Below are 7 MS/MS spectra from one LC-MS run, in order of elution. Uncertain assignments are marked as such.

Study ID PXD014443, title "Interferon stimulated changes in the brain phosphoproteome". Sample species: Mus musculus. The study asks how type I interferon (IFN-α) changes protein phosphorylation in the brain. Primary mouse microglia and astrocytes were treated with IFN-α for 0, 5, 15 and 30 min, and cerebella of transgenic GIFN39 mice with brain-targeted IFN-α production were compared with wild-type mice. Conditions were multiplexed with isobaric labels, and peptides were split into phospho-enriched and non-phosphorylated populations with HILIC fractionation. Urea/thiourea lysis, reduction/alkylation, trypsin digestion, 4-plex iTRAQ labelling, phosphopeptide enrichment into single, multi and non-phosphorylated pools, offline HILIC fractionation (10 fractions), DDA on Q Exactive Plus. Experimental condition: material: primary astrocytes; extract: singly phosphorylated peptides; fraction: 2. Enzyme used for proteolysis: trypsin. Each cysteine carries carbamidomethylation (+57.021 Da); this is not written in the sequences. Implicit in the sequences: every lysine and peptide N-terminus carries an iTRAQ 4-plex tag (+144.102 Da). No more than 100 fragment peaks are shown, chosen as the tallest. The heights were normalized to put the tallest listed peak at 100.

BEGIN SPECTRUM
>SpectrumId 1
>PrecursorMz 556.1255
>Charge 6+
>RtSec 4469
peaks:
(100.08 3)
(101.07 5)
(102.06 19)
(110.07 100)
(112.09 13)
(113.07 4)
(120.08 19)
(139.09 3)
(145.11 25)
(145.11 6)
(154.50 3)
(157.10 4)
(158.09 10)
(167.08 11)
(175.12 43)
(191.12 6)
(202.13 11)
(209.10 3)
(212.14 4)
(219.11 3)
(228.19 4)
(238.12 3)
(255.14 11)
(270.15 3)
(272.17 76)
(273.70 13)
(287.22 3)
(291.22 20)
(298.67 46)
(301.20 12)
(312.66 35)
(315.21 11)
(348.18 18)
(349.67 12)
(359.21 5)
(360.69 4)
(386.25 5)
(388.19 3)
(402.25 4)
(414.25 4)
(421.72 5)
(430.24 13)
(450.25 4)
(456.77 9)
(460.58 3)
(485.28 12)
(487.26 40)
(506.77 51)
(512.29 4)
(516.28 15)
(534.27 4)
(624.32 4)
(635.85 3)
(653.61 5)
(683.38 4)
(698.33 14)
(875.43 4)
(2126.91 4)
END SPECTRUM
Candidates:
1. VDAGHAFLTKPPAREPASS(+79.97)PSKSSEPR (low, 60%)
2. VDAGHAFLTKPPAREPAS(+79.97)SPSKSSEPR (very low, 15%)
3. VDAGHAFLT(+79.97)KPPAREPASSPSKSSEPR (very low, 10%)
Localization is not certain.
Labelled peaks (best match):
102.06 → immonium E
110.07 → immonium H
112.09 → immonium R-NH3
120.08 → immonium F
145.11 → intact tag
158.09 → y(1)-NH3
175.12 → y(1)
191.12 → AF-CO internal
209.10 → HA internal
219.11 → AF internal
255.14 → y(2)-NH3
272.17 → y(2)
312.66 → b(5)(2+)
348.18 → b(6)(2+)
359.21 → b(2)
402.25 → a(3)
421.72 → b(7)(2+)
430.24 → b(3)
487.26 → b(4)
516.28 → y(8)(2+)
624.32 → b(5)

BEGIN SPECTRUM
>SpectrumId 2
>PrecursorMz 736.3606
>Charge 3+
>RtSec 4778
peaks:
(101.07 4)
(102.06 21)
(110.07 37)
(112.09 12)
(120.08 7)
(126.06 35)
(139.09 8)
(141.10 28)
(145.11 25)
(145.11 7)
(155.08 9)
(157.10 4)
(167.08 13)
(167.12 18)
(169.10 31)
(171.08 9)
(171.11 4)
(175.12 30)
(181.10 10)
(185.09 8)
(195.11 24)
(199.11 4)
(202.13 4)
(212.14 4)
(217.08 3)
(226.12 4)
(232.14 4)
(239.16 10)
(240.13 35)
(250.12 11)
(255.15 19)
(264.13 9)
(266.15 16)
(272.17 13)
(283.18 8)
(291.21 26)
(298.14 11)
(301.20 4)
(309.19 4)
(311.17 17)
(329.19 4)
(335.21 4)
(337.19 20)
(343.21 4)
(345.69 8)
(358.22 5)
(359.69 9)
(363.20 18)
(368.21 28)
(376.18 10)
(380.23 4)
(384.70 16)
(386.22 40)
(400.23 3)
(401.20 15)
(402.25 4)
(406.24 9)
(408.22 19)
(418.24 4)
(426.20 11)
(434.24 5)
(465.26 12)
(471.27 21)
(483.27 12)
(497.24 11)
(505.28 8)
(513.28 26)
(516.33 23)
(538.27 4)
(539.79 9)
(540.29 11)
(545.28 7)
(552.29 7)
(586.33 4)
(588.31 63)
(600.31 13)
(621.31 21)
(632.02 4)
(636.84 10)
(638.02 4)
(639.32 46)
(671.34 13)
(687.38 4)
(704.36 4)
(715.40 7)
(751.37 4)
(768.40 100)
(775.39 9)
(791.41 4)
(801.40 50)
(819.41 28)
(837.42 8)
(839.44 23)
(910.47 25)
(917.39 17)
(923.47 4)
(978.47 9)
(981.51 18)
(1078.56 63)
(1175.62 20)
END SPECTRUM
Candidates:
1. GPSPSS(+79.97)PTPPPAAAPAEQAPR (medium, 65%)
2. GPSPS(+79.97)SPTPPPAAAPAEQAPR (very low, 30%)
Localization is not certain.
Labelled peaks (best match):
101.07 → immonium Q
102.06 → immonium E
112.09 → immonium R-NH3
141.10 → PA-CO internal
145.11 → intact tag
157.10 → PS-CO internal
167.08 → PS-H2O internal
167.12 → PP-CO internal
169.10 → PA internal
171.11 → PT-CO internal
175.12 → y(1)
181.10 → PT-H2O internal
185.09 → PS internal
195.11 → PP internal
199.11 → PT internal
202.13 → b(1)
240.13 → PAA internal
255.15 → y(2)-NH3
266.15 → PPA internal
272.17 → y(2)
298.14 → PAE internal
311.17 → PAAA internal
337.19 → PPAA internal
343.21 → y(3)
358.22 → a(3)
363.20 → PPPA internal
368.21 → b(3)-H2O
384.70 → y(7)(2+)
386.22 → b(3)
408.22 → PPAAA internal
426.20 → PAEQ internal
434.24 → PPPAA internal
465.26 → b(4)-H2O
471.27 → y(4)
483.27 → b(4)
497.24 → PAEQA internal
505.28 → PPPAAA internal
539.79 → y(11)(2+)
540.29 → y(11)(2+) iso1
552.29 → b(5)-H2O
588.31 → y(12)(2+)
600.31 → y(5)
636.84 → y(13)(2+)
639.32 → b(6)-H3PO4
671.34 → y(6)
768.40 → y(7)
837.42 → b(8)-H3PO4
839.44 → y(8)
910.47 → y(9)
917.39 → b(8)-H2O
981.51 → y(10)
1078.56 → y(11)
1175.62 → y(12)

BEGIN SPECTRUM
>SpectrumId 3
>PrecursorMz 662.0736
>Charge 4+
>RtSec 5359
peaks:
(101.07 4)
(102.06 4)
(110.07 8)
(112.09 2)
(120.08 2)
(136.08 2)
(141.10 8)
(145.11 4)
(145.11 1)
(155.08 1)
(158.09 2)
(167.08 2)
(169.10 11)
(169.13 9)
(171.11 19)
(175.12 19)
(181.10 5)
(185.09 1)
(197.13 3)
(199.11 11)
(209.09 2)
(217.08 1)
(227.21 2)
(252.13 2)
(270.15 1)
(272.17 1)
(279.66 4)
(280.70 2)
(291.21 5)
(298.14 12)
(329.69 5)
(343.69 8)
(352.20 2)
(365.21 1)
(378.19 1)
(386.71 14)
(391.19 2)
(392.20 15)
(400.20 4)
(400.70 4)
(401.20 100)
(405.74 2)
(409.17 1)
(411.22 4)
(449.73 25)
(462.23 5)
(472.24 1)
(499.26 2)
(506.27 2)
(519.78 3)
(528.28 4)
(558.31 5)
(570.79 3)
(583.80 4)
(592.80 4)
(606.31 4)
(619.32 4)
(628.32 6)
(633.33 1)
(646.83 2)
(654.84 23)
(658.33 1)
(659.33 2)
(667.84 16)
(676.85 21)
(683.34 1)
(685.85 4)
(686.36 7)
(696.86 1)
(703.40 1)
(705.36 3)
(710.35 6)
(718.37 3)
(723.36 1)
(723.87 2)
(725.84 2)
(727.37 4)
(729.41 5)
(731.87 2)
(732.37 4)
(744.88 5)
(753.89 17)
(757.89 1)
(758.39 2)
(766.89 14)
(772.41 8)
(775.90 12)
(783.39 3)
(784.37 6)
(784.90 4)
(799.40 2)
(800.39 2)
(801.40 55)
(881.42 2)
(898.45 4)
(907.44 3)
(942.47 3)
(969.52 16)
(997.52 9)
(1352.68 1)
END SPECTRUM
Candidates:
1. RAGEQDPVPTPAELTS(+79.97)PGRASER (fairly high, 90%)
2. RAGEQDPVPTPAELT(+79.97)SPGRASER (very low, 5%)
Localization is not certain.
Labelled peaks (best match):
101.07 → immonium Q
102.06 → immonium E
112.09 → immonium R-NH3
141.10 → PA-CO internal
145.11 → intact tag
155.08 → PG internal
158.09 → y(1)-NH3
169.10 → PA internal
169.13 → PV-CO internal
171.11 → PT-CO internal
175.12 → y(1)
181.10 → PT-H2O internal
197.13 → PV internal
199.11 → PT internal
217.08 → SE internal
252.13 → TPA-H2O internal
270.15 → TPA internal
279.66 → b(4)(2+)
298.14 → PAE internal
343.69 → b(5)(2+)
378.19 → y(7)-NH3(2+)
386.71 → y(7)(2+)
391.19 → y(3)
392.20 → b(6)-H2O(2+)
401.20 → b(6)(2+)
411.22 → PAEL internal
449.73 → b(7)(2+)
462.23 → y(4)
499.26 → b(8)(2+)
528.28 → y(10)-H3PO4(2+)
558.31 → b(4)
592.80 → y(11)-H3PO4(2+)
628.32 → y(12)-H3PO4(2+)
658.33 → y(6)-NH3
676.85 → y(13)-H3PO4(2+)
686.36 → b(5)
725.84 → y(13)(2+)
727.37 → y(14)-H3PO4(2+)
772.41 → y(7)
775.90 → y(15)-H3PO4(2+)
783.39 → b(6)-H2O
784.37 → b(6)-NH3
801.40 → b(6)
881.42 → b(7)-NH3
898.45 → b(7)
942.47 → y(9)-H3PO4
969.52 → a(8)
997.52 → b(8)

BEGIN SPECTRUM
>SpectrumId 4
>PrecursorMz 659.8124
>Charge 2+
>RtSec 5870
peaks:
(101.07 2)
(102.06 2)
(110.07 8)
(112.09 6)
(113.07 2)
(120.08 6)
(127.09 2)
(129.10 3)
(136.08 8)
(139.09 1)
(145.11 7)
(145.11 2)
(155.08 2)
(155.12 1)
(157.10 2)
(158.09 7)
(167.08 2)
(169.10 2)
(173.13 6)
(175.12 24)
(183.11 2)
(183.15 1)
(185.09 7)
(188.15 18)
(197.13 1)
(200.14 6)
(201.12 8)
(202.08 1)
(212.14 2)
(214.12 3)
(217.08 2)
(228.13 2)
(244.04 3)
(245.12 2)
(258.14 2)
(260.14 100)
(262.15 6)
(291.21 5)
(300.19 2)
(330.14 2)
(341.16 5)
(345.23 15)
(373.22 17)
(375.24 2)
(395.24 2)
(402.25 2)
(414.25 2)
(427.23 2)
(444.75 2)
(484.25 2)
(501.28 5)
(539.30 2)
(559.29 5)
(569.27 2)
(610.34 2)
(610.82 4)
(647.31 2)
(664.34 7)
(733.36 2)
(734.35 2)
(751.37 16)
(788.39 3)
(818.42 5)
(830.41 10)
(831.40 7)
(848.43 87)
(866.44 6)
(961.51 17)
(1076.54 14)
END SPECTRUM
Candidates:
1. DIPSYGS(+79.97)LSR (fairly high, 95%)
Labelled peaks:
112.09 → immonium R-NH3
136.08 → immonium Y
145.11 → intact tag
157.10 → PS-CO internal
158.09 → y(1)-NH3
167.08 → PS-H2O internal
173.13 → LS-CO internal
175.12 → y(1)
183.11 → LS-H2O internal
185.09 → PS internal
201.12 → LS internal
245.12 → y(2)-NH3
260.14 → b(1)
262.15 → y(2)
345.23 → a(2)
373.22 → b(2)
375.24 → y(3)
501.28 → y(5)-H3PO4
539.30 → b(4)-H2O
610.82 → p-H3PO4(2+)
664.34 → y(6)-H3PO4
751.37 → y(7)-H3PO4
848.43 → y(8)-H3PO4
961.51 → y(9)-H3PO4

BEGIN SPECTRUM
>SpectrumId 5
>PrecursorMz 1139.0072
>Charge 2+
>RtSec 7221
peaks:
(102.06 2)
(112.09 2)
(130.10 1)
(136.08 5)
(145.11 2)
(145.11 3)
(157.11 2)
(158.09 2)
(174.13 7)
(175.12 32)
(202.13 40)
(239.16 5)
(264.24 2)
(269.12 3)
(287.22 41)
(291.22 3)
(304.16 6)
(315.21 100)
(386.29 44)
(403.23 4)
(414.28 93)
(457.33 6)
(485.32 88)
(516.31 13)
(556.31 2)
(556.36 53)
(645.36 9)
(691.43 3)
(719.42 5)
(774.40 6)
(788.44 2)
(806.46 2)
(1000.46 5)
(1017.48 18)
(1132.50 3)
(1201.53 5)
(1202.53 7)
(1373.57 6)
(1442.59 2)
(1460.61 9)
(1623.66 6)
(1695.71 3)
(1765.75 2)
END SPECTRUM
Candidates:
1. GLVAAYSGDS(+79.97)DNEEELVER (high, 98%)
Labelled peaks:
102.06 → immonium E
112.09 → immonium R-NH3
136.08 → immonium Y
145.11 → intact tag
157.11 → y(1)-H2O
158.09 → y(1)-NH3
174.13 → a(1)
175.12 → y(1)
202.13 → b(1)
287.22 → a(2)
304.16 → y(2)
315.21 → b(2)
386.29 → a(3)
403.23 → y(3)
414.28 → b(3)
457.33 → a(4)
485.32 → b(4)
516.31 → y(4)
556.36 → b(5)
645.36 → y(5)
691.43 → a(6)
719.42 → b(6)
774.40 → y(6)
788.44 → b(7)-H2O
806.46 → b(7)
1000.46 → y(8)-NH3
1017.48 → y(8)
1201.53 → y(10)-H3PO4
1202.53 → y(10)-H3PO4 iso1
1373.57 → y(12)-H3PO4
1460.61 → y(13)-H3PO4
1765.75 → y(16)-H3PO4

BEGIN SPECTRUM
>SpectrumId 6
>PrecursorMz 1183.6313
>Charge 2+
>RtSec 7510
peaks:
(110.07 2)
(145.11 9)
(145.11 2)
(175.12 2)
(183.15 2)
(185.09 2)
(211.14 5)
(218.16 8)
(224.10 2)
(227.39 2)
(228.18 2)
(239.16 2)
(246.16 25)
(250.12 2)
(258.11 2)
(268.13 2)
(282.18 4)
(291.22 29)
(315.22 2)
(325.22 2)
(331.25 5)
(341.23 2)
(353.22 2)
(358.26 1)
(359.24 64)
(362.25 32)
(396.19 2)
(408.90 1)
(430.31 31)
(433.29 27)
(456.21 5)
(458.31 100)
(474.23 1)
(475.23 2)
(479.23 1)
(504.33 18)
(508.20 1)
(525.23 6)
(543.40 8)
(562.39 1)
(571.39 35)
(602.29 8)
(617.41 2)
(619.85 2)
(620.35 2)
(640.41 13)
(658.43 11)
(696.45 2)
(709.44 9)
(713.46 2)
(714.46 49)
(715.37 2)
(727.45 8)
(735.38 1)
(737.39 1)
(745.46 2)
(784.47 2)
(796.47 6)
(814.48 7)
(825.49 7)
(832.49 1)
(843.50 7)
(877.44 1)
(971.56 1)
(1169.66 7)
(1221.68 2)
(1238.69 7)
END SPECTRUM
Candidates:
1. TLVLSSSPTS(+79.97)PTQEPLAAAK (high, 98%)
Labelled peaks:
145.11 → intact tag
183.15 → PL-CO internal
185.09 → SP internal
211.14 → PL internal
218.16 → a(1)
246.16 → b(1)
258.11 → QE internal
282.18 → PLA internal
291.22 → y(1)
331.25 → a(2)
341.23 → b(2)-H2O
353.22 → PLAA internal
359.24 → b(2)
362.25 → y(2)
430.31 → a(3)
433.29 → y(3)
456.21 → PTQE internal
458.31 → b(3)
504.33 → y(4)
543.40 → a(4)
571.39 → b(4)
617.41 → y(5)
619.85 → y(11)-H3PO4(2+)
620.35 → y(11)-H3PO4(2+) iso1
640.41 → b(5)-H2O
658.43 → b(5)
714.46 → y(6)
727.45 → b(6)-H2O
745.46 → b(6)
814.48 → b(7)-H2O
825.49 → y(7)-H2O
832.49 → b(7)
843.50 → y(7)
971.56 → y(8)
1169.66 → y(10)
1238.69 → y(11)-H3PO4

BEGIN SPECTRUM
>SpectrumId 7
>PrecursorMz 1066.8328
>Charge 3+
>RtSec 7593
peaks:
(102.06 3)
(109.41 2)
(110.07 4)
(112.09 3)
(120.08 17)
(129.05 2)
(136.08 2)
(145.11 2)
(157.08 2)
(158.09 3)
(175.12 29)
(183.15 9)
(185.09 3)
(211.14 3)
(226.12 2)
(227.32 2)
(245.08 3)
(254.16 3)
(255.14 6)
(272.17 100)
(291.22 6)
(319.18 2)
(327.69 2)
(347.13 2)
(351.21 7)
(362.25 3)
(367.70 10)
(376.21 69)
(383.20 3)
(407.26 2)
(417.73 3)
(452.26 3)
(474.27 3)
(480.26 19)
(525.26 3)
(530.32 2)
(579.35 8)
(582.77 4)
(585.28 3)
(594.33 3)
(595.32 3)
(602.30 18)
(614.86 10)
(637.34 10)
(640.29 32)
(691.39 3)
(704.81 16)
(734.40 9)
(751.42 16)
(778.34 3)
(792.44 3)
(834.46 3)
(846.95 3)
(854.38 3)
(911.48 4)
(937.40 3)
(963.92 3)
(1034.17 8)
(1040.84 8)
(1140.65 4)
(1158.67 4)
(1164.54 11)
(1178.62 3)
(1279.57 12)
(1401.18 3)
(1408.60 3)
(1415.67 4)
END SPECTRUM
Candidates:
1. GREDVSNFDDEFTSEAPILT(+79.97)PPREPR (high, 99%)
Labelled peaks:
102.06 → immonium E
112.09 → immonium R-NH3
120.08 → immonium F
145.11 → intact tag
158.09 → y(1)-NH3
175.12 → y(1)
183.15 → PI-CO internal
211.14 → PI internal
245.08 → ED internal
254.16 → y(2)-H2O
255.14 → y(2)-NH3
272.17 → y(2)
319.18 → y(5)-NH3(2+)
327.69 → y(5)(2+)
351.21 → PPR internal
367.70 → y(6)-NH3(2+)
376.21 → y(6)(2+)
383.20 → y(3)-H2O
417.73 → y(7)-H3PO4(2+)
474.27 → y(8)-H3PO4(2+)
480.26 → PPRE internal
525.26 → b(8)(2+)
579.35 → y(10)-H3PO4(2+)
582.77 → b(9)(2+)
585.28 → b(4)-NH3
602.30 → b(4)
614.86 → y(11)-H3PO4(2+)
637.34 → y(5)-NH3
640.29 → b(10)(2+)
704.81 → b(11)(2+)
734.40 → y(6)-NH3
751.42 → y(6)
778.34 → b(12)(2+)
834.46 → y(7)-H3PO4
846.95 → y(15)-H3PO4(2+)
911.48 → y(16)-H3PO4(2+)
1034.17 → p-H3PO4(3+)
1164.54 → b(9)
1279.57 → b(10)
1408.60 → b(11)